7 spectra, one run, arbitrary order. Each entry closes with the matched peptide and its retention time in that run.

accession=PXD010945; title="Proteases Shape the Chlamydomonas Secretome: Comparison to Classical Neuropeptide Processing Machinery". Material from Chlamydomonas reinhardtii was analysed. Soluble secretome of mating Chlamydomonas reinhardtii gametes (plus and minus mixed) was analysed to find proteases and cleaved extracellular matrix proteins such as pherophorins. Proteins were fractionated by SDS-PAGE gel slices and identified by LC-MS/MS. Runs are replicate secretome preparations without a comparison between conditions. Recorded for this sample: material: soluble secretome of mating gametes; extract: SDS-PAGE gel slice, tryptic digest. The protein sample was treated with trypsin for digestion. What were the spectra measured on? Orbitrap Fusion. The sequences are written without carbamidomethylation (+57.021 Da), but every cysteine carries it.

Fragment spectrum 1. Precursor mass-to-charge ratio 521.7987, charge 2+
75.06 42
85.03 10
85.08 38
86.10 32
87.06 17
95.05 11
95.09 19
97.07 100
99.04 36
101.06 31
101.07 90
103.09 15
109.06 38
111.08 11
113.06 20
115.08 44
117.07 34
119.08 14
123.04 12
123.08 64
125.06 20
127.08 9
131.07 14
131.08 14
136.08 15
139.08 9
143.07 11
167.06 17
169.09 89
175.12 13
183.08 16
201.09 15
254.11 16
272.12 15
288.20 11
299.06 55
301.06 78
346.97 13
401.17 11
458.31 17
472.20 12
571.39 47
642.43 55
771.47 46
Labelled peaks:
y1: 175.12
y2: 288.20
y4: 458.31
y5: 571.39
y6: 642.43
y7: 771.47
b2: 201.09
b3: 272.12
b4: 401.17
b5: 472.20
b2-H2O: 183.08
b3-H2O: 254.11
Imm-L/I: 86.10
Best match: (ac)-ASAEALAVLR
Conf.: 99%
Retention time: 104.4 min

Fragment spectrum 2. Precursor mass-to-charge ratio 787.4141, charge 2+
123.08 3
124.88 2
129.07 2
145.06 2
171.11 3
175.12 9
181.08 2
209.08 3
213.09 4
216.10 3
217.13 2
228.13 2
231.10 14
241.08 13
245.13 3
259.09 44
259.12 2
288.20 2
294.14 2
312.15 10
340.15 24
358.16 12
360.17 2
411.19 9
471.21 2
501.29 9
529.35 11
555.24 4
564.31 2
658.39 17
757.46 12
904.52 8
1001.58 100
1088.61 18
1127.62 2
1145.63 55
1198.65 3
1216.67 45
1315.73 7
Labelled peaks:
y1: 175.12
y2: 288.20
y4: 529.35
y5: 658.39
y6: 757.46
y7: 904.52
y8: 1001.58
y8++: 501.29
y9: 1088.61
y10: 1145.63
y11: 1216.67
y12: 1315.73
b2: 259.09
b3: 358.16
y10-H2O: 1127.62
y10-H2O++: 564.31
y11-H2O: 1198.65
b2-H2O: 241.08
b3-H2O: 340.15
b4-H2O: 411.19
b6-H2O: 555.24
a2: 231.10
internal-AG: 129.07
internal-GS: 145.06
internal-VA: 171.11
internal-AGS: 216.10
internal-PF-CO: 217.13
internal-VAG: 228.13
internal-PF: 245.13
Best match: EEVAGSPFVEQLLR
Conf.: 99%
Retention time: 119.6 min

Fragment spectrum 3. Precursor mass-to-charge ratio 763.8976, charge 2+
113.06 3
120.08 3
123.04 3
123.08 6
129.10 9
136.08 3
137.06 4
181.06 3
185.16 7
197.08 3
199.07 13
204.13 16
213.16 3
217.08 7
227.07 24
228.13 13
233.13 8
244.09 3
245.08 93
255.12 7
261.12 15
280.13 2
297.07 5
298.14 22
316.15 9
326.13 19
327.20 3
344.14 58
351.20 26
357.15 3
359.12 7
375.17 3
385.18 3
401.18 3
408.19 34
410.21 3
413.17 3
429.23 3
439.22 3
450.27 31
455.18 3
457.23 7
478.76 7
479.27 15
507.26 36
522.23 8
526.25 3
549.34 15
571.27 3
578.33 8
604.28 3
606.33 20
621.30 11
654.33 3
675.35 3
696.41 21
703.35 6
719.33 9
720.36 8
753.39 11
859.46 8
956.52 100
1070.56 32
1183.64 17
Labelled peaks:
y2: 204.13
y3: 351.20
y4: 450.27
y5: 549.34
y6: 696.41
y8: 956.52
y8++: 478.76
y9: 1070.56
y10: 1183.64
b2: 245.08
b3: 344.14
b4: 457.23
b5: 571.27
y1-H2O: 129.10
b2-H2O: 227.07
b3-H2O: 326.13
b4-H2O: 439.22
a2: 217.08
a3: 316.15
a4: 429.23
internal-VL-CO: 185.16
internal-VL: 213.16
internal-LN: 228.13
internal-PY-CO: 233.13
internal-PY: 261.12
internal-VLN: 327.20
internal-NPY: 375.17
internal-PYF: 408.19
internal-YFV: 410.21
internal-PYFV: 507.26
internal-NPYF: 522.23
internal-PYFVV: 606.33
Imm-F: 120.08
Imm-Y: 136.08
Best match: EDVLNPYFVVFGK
Conf.: 99%
Retention time: 135.2 min

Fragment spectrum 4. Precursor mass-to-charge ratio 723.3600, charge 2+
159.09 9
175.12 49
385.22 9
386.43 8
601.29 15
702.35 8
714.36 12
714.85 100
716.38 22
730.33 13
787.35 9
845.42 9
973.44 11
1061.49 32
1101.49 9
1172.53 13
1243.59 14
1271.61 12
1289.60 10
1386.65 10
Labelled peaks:
y1: 175.12
y6: 716.38
y7: 845.42
y9: 1061.49
y11: 1289.60
b3: 385.22
b5: 601.29
b6: 730.33
b7: 787.35
b8: 973.44
b9: 1101.49
b10: 1172.53
b11: 1271.61
parent-H2O++: 714.36
parent-NH3++: 714.85
Imm-W: 159.09
Best match: RVESEEGWQAVR
Conf.: 99%
Retention time: 51.9 min

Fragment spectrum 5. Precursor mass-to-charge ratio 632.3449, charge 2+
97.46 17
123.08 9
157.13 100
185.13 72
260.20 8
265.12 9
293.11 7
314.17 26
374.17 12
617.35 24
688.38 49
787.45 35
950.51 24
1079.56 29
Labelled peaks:
y2: 260.20
y5: 617.35
y6: 688.38
y7: 787.45
y8: 950.51
y9: 1079.56
b2: 185.13
b3: 314.17
a2: 157.13
internal-EY-CO: 265.12
internal-EY: 293.11
Best match: ALEYVALEDLK
Conf.: 99%
Retention time: 101.6 min

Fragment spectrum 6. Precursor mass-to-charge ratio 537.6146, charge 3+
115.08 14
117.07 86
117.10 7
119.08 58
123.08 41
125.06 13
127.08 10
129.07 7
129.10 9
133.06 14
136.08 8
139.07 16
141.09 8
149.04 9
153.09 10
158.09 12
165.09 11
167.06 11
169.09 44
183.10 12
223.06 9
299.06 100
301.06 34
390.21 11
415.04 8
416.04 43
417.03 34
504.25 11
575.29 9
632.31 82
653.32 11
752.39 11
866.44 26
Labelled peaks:
y4: 390.21
y5: 504.25
y6: 575.29
y7: 632.31
b5: 653.32
b6: 752.39
b7: 866.44
y1-NH3: 158.09
Imm-Y: 136.08
Best match: KVYFDVNIGANSAGR
Conf.: 99%
Retention time: 83.2 min

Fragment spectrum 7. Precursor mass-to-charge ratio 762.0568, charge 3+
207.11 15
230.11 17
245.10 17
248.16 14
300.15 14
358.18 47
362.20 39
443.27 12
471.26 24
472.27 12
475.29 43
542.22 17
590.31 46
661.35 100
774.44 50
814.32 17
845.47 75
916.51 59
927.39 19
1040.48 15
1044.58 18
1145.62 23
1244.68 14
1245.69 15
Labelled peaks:
y2: 248.16
y3: 362.20
y4: 475.29
y5: 590.31
y6: 661.35
y7: 774.44
y8: 845.47
y9: 916.51
y10: 1044.58
y11: 1145.62
y12: 1244.68
b7: 814.32
b8: 927.39
b9: 1040.48
a2: 207.11
internal-TQ: 230.11
internal-PM(ox): 245.10
internal-LAD: 300.15
internal-PM(ox)L: 358.18
internal-PM(ox)LI: 471.26
y12 M+1: 1245.69
Best match: FSDGYPM(ox)LIVTQAALADLNTK
Conf.: 99%
Retention time: 129.6 min